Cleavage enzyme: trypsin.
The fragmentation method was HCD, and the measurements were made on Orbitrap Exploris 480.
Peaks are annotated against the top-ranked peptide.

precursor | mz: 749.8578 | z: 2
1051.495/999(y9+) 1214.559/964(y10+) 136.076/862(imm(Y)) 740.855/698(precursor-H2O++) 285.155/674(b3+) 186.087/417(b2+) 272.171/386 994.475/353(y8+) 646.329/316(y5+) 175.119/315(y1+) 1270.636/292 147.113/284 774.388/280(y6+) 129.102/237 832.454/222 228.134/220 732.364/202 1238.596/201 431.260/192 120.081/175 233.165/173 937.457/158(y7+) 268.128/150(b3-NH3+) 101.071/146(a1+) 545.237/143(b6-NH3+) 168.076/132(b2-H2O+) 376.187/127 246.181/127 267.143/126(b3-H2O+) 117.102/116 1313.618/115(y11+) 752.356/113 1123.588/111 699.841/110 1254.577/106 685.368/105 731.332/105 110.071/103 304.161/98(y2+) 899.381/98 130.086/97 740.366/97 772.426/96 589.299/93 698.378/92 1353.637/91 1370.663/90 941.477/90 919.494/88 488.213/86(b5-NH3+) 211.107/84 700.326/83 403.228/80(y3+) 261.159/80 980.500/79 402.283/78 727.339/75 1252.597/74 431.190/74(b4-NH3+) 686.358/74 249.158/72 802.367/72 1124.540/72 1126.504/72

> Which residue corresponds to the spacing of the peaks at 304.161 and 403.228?
The residue mass of valine (V) is 99.068, which matches the gap of 99.067.

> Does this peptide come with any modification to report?
No modification to report.

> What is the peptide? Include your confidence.
QGVYGGYQGWVER
Certainty: 0.99
Alternatives: none

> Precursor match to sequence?
Calculation gives m/z 749.8573, hence an error of +0.6 ppm.

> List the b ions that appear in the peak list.
b2 and b3.

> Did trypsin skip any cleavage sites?
It has none.